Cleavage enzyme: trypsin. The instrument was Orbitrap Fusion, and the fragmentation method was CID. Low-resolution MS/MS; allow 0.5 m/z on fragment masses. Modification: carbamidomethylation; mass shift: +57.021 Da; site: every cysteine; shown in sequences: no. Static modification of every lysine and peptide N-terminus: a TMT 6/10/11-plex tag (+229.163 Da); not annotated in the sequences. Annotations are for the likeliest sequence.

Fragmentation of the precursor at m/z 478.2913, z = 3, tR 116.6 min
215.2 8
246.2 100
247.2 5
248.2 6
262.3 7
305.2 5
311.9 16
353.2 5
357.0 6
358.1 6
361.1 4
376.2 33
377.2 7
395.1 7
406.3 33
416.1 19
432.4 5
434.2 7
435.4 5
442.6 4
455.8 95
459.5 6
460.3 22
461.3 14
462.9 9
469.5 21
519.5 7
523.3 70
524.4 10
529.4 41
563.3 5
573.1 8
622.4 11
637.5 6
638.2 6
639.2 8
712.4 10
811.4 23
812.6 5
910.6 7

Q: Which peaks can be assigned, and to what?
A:
376.2	y1
523.3	y2
262.3	y2^2
622.4	y3
311.9	y3^2
361.1	y4^2
712.4	b4
811.4	b5
406.3	b5^2
910.6	b6
455.8	b6^2
529.4	b7^2
377.2	y1 isotope
524.4	y2 isotope
812.6	b5 isotope

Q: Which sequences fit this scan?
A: SFTFVVFK
Reliability: 98%